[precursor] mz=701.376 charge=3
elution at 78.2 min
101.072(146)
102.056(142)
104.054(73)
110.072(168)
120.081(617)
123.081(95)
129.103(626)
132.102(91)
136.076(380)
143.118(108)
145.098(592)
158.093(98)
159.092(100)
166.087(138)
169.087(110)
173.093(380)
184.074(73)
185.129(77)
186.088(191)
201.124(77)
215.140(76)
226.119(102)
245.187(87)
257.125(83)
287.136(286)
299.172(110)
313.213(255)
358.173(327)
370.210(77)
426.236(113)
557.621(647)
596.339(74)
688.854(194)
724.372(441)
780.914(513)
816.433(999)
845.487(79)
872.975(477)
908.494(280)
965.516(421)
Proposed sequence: TANALALAMERDGSSGGVIRL
Reliability: high
Bond coverage: 9 of 20 | Protein's organism: Mus musculus | Neutral mass: 2101.106 Da
Explained peaks:
mz,ion
132.102,y1
845.487,y9
688.854,y13^2+
724.372,y14^2+
780.914,y15^2+
816.433,y16^2+
872.975,y17^2+
908.494,y18^2+
965.516,y19^2+
173.093,b2
287.136,b3
358.173,b4
145.098,a2
158.093,AN-CO internal
185.129,AL internal
186.088,AN internal
257.125,ANA internal
299.172,NAL internal
370.210,ANAL internal
102.056,E immonium
104.054,M immonium

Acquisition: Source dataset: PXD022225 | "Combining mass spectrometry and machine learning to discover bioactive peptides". Source species: Mus musculus. Sample details: material: brain; strain: C57BL/KS; genotype: Lepr db/+; health: lean control; time: age 15 weeks. The analysis was done without digesting the sample with a protease. Fragmentation | HCD.